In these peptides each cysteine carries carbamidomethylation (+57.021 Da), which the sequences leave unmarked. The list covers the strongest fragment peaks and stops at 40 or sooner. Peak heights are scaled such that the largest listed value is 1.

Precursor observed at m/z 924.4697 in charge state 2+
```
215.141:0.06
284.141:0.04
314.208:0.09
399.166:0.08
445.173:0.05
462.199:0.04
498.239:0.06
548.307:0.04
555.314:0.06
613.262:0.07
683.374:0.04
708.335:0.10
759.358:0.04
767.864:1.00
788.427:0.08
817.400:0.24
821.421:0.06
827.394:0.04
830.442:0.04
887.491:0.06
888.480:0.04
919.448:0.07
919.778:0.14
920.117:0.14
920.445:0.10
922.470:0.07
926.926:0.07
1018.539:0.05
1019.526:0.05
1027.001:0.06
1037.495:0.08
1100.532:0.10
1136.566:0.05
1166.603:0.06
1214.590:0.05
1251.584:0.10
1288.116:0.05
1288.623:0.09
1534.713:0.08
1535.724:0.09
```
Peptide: TIVPWDVDTICQSVSK (high)
Modifications: only the fixed ones | Precursor error: +6.1 ppm | Matched intensity: 62% | Observed mass: 1846.925 Da | Order not shown by the fragments: T1-I2, P4-W5, Q12-K16
Assignments: {"y5": 548.307, "y6": 708.335, "y7": 821.421, "y8": 922.470, "y9": 1037.495, "y10": 1136.566, "y11": 1251.584, "y13": 1534.713, "y13²⁺": 767.864, "y14²⁺": 817.400, "b2": 215.141, "b3": 314.208, "y13-NH3²⁺": 759.358, "internal-PW": 284.141, "internal-PWD": 399.166, "internal-VPWD": 498.239, "internal-PWDVD": 613.262, "y13 M+1": 1535.724}
Likely interfering peptide: VVGDLAQFMVQNNLTAK [z=2] - b6 555.314, b7 683.374, y7 788.427, b8 830.442, y8 887.491, y9 1018.539

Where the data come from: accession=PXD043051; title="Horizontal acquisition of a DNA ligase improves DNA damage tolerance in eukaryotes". The material is from Adineta vaga. Conditions of this sample: material: whole animal soluble protein extract. Peptides were produced with trypsin as the protease. Instrument of acquisition: timsTOF Pro.